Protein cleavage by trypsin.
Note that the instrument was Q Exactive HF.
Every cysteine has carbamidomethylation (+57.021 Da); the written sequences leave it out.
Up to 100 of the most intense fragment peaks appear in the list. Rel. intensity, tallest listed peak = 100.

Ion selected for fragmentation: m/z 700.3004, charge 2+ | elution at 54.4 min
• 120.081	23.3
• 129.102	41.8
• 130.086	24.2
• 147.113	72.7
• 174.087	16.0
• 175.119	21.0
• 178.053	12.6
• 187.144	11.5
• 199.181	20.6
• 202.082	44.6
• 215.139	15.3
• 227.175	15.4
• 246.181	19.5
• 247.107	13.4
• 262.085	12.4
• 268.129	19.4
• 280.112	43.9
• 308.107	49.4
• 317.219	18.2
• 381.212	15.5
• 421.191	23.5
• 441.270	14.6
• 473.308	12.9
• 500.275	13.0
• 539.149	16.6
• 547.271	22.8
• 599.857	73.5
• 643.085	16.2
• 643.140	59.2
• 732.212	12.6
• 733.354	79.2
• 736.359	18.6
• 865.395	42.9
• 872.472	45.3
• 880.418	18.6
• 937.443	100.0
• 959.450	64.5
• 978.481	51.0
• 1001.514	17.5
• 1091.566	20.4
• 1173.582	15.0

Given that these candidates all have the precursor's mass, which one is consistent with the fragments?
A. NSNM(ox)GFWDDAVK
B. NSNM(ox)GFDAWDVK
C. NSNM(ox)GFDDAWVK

Option A, NSNM(ox)GFWDDAVK.

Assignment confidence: secure
Fragment annotation: 147.113 -> y1, 246.181 -> y2, 317.219 -> y3, 547.271 -> y5, 733.354 -> y6, 880.418 -> y7, 937.443 -> y8, 202.082 -> b2, 129.102 -> y1-H2O, 130.086 -> y1-NH3, 174.087 -> a2, 120.081 -> imm F